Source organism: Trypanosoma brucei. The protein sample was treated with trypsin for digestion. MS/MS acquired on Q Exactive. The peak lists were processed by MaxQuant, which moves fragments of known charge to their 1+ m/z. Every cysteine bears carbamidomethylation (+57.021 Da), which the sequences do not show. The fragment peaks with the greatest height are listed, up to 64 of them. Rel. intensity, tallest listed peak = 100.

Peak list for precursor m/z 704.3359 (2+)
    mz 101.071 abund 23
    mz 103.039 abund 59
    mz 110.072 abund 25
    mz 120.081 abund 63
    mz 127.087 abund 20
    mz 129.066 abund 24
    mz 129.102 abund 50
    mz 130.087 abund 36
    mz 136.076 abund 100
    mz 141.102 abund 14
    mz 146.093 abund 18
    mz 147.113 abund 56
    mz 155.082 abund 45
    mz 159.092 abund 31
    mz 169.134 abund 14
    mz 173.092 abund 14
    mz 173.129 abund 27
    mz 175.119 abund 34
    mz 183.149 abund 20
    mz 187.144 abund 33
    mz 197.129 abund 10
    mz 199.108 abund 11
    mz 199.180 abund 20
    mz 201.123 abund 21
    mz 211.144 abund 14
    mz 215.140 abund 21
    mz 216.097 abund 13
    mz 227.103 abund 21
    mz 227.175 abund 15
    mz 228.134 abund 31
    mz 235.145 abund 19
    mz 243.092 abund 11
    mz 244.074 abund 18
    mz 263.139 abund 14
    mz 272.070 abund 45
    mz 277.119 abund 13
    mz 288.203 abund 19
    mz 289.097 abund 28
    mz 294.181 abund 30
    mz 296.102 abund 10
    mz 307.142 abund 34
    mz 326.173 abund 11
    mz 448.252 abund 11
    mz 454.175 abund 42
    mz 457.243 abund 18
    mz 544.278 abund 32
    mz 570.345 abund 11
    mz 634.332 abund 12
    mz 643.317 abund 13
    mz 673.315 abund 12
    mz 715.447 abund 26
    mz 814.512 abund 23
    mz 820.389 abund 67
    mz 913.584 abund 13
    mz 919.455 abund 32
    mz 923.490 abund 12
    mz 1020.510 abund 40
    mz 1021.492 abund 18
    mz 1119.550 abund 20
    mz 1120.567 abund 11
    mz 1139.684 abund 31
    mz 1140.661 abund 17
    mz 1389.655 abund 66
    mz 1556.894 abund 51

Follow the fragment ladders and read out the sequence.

The precursor at m/z 704.3359, charge 2+, has a neutral mass of 1406.657 Da.

y ladder, starting at 19.018 for water plus a proton, read from the C-terminus:
y1 147.113: +128.095 = K
y2 294.181: +147.068 = F
y3 457.243: +163.062 = Y
y4 544.278: +87.035 = S
y5 673.315: +129.037 = E
y6 820.389: +147.074 = F
y7 919.455: +99.066 = V
y8 1020.510: +101.055 = T
Subtracting the last y ion from MH+: 387.15 = an unread stretch

Together the steps give <gap 387.15>TVFESYFK, with each open stretch written as its mass.

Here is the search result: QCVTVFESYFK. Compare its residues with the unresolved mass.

QC(+57.02)V weighs 387.158, for the gap of 387.15.
Its calculated mass is 1406.654 Da, and the precursor gives 1406.657.

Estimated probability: 0.99
Ions assigned:
mz,ion
101.071,a1
120.081,imm(F)
129.102,y1-H2O
130.087,y1-NH3
136.076,imm(Y)
147.113,y1
272.070,b2-NH3
289.097,b2
294.181,y2
457.243,y3
544.278,y4
673.315,y5
820.389,y6
919.455,y7
1020.510,y8